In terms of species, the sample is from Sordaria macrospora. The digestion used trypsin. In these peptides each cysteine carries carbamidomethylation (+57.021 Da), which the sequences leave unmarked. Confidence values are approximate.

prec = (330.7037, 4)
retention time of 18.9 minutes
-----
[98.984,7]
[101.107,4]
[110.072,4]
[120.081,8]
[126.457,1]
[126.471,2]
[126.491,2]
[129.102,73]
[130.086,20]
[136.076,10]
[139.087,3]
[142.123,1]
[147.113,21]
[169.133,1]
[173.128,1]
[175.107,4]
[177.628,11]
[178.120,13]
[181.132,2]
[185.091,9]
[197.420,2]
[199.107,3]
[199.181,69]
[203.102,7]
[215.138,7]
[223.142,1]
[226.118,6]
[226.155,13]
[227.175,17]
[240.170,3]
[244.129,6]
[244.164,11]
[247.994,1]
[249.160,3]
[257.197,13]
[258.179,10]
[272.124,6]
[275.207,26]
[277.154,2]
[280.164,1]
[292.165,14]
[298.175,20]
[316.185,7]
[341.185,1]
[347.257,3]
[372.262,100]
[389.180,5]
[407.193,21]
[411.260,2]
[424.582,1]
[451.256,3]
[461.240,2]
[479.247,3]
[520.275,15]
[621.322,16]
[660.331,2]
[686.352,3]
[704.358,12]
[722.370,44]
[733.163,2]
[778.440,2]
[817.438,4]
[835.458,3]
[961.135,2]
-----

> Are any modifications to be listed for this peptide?
No, none.

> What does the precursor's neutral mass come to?
Evaluating 4 × (m/z − 1.00728) gives 1318.786 Da.

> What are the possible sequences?
LLTTLYKDPKK (98%)

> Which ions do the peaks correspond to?
101.11 imm. K | 129.10 y1-H2O | 130.09 y1-NH3 | 136.08 imm. Y | 147.11 y1 | 175.11 internal TT-CO | 178.12 y3-NH3^2+ | 185.09 internal TT-H2O | 199.18 a2 | 203.10 internal TT | 215.14 internal LT | 226.16 internal PK | 227.18 b2 | 244.13 internal KD | 249.16 internal LY-CO | 257.20 y2-H2O | 258.18 y2-NH3 | 275.21 y2 | 277.15 internal LY | 292.17 internal YK | 298.18 internal LTT-H2O | 316.19 internal LTT | 341.19 internal KDP | 372.26 y3 | 407.19 internal YKD | 411.26 b4-H2O | 479.25 internal TTLY | 520.28 internal LYKD | 778.44 y6

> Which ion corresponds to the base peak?
m/z 372.262 is identified as y3, representing the last 3 residues (PKK), charge 1+.